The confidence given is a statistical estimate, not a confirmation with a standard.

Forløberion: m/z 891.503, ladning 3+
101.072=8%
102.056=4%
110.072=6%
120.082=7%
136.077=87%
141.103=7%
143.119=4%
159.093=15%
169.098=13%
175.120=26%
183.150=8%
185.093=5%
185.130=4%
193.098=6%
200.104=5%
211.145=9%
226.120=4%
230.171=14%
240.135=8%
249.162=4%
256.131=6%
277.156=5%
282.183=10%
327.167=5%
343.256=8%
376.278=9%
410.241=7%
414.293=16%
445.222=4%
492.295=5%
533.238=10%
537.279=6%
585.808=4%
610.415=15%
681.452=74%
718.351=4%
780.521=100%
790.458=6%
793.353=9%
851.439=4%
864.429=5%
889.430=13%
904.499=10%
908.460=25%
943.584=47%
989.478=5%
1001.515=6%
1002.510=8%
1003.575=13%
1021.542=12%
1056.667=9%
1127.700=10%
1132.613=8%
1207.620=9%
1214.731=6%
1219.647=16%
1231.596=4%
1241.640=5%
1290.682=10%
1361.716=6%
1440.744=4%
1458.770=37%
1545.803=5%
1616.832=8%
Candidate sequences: {"(+229.16)-IAPVAVYLASPAASEVNGQIFAVR": 0.99}
Calculated monoisotopic mass: 2671.4900 Da | Intensity explained: 74% | Bonds covered: 18 of 23 | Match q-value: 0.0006 | Species: Cupriavidus necator | Measured neutral mass: 2671.487 Da | Order taken from the database: P3-V4, G18-I20, F21-V23
Ions assigned: 780.521: b6, 136.077: immonium Y, 681.452: b5, 943.584: b7, 1458.770: y14, 175.120: y1, 1219.647: y11, 414.293: b2, 610.415: b4, 230.171: tag ion, 1003.575: y9, 169.098: AP internal, 1127.700: b9, 904.499: y8, 1290.682: y12, 1056.667: b8, 240.135: PAA internal, 1616.832: y16, 343.256: b1, 1132.613: y10, 101.072: immonium Q, 120.082: immonium F, 141.103: AP-CO internal, 790.458: y7, 1361.716: y13, 256.131: ASP internal, 1214.731: b10, 277.156: YL internal, 1545.803: y15, 492.295: y4, 185.093: SP internal, 327.167: ASPA internal, 249.162: YL-CO internal, 185.130: LA internal, 1440.744: y14-H2O, 102.056: immonium E

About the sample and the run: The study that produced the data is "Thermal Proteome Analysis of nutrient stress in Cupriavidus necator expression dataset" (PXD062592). The sample is from Cupriavidus necator H16. Sample details: strain: H16; material: cells. Proteins were subjected to digestion with trypsin. Instrument for these spectra: Q Exactive. Where isotope peaks gave a fragment's charge, it was converted to its singly charged m/z.